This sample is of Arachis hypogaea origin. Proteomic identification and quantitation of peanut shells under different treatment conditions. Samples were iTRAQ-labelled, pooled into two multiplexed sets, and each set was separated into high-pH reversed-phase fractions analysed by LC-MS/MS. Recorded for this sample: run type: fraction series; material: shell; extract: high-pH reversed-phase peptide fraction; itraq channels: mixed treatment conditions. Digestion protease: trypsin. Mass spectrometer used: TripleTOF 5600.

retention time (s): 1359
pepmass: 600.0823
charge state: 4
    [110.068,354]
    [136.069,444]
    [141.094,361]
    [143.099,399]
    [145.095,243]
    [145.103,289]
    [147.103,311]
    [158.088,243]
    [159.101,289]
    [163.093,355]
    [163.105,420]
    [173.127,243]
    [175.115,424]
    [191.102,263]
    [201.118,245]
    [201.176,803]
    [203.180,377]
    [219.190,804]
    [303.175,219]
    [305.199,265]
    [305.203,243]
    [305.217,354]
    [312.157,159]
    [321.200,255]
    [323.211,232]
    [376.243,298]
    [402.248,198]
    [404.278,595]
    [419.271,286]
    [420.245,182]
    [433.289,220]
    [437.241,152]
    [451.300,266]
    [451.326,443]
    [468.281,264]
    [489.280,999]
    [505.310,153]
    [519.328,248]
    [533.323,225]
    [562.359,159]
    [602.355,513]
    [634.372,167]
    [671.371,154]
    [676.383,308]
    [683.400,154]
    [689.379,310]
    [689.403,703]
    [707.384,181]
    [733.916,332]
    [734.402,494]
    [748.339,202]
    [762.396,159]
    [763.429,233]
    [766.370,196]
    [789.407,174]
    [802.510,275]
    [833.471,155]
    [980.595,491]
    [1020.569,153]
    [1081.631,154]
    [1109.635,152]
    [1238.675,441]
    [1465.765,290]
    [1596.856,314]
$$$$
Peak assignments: 303.175: y2; 402.248: y3; 433.289: b2++; 489.280: y4; 602.355: y5; 671.371: y6-H2O; 676.383: b6++; 689.403: y6; 789.407: b8-H2O++; 980.595: b3; 1109.635: b4; 1238.675: b5
Putative IDs:
1) (itraq8)-K(itraq8)QDEELDELSLSVQR [98%]
Calculated mass: 2396.3008 Da
Error: -0.3 ppm
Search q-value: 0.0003